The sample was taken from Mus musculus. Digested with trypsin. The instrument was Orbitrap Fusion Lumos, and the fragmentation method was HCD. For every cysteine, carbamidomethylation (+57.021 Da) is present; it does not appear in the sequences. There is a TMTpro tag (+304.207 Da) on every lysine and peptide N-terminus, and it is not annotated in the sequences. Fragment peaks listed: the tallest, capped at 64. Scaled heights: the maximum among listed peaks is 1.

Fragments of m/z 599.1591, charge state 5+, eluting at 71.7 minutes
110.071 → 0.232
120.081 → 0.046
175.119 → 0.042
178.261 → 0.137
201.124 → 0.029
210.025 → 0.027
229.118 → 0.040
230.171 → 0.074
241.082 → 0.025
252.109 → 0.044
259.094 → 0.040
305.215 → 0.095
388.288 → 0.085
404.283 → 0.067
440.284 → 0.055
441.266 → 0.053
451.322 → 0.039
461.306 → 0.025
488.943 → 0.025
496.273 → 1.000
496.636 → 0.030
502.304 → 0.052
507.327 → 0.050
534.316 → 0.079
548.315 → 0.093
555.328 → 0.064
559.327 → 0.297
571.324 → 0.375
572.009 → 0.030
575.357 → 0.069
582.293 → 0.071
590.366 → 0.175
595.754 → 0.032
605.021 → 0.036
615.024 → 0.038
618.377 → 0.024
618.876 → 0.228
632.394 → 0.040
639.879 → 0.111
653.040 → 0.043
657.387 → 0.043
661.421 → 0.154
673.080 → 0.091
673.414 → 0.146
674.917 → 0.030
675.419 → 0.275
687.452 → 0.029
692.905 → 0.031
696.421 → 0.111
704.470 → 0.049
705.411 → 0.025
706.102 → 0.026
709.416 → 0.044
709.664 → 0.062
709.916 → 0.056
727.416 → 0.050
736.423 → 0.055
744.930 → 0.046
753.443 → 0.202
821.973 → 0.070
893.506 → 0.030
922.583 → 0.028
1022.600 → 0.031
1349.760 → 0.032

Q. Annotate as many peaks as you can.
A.
  175.119 y1
  704.470 y3
  922.583 y5
  575.357 y7 2+
  639.879 y8 2+
  696.421 y9 2+
  753.443 y10 2+
  821.973 y11 2+
  548.315 y11 3+
  605.021 y13 3+
  404.283 b1
  632.394 b3
  590.366 b5 2+
  618.876 b6 2+
  675.419 b7 2+
  534.316 b9 3+
  572.009 b10 3+
  615.024 b11 3+
  653.040 b12 3+
  687.452 y3-NH3
  744.930 y10-NH3 2+
  595.754 prec-NH3 5+
  661.421 IDK internal
  110.071 imm H
  120.081 imm F
  305.215 tag ion

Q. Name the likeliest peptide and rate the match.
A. VIDKDGIHNLENIAFPKR - firm, 99%

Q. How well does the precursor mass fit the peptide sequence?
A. That is an error of +3.5 ppm, since the calculated m/z is 599.1570.

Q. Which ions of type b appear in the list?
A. b1, b3, b5, b6, b7, b9, b10, b11 and b12.

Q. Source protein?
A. Proteasome subunit beta type-2 (Psmb2, Q9R1P3), residues 182 to 199.

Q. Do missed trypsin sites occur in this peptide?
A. 2: after K4 and K17.